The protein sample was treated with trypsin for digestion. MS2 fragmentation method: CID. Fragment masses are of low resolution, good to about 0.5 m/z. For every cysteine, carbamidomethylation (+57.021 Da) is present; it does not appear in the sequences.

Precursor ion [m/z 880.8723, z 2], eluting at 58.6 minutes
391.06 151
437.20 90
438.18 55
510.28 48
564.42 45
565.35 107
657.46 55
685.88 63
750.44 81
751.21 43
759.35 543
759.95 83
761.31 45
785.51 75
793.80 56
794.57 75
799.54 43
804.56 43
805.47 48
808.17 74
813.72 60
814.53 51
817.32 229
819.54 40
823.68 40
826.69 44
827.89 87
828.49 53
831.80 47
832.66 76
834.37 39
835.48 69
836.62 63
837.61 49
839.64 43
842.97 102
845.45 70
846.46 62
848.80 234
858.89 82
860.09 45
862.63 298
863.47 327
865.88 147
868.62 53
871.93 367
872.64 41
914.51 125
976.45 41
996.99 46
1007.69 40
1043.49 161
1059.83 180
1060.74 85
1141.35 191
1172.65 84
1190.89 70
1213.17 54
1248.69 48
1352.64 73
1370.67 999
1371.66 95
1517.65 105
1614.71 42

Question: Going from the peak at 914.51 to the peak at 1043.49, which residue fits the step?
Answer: The gap comes to 128.98. The residue that fits is glutamate (E), residue mass 129.04.

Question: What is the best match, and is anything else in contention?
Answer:
* DQM(+15.99)PTEEEQFEAYK | very high, 99%

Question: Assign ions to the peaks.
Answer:
  391.06 b(3)
  510.28 y(4)
  657.46 y(5)
  685.88 y(11)^2
  750.44 y(12)-H2O^2
  759.35 y(12)^2
  785.51 y(6)
  871.93 precursor-H2O^2
  914.51 y(7)
  976.45 b(8)
  1043.49 y(8)
  1172.65 y(9)
  1370.67 y(11)
  1371.66 y(11) 13C
  1517.65 y(12)
  1614.71 b(13)

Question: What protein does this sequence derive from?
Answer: Phosphoenolpyruvate-protein phosphotransferase (ptsI, P51183), residues 307 to 320; it is shared, with other genes numbering 4.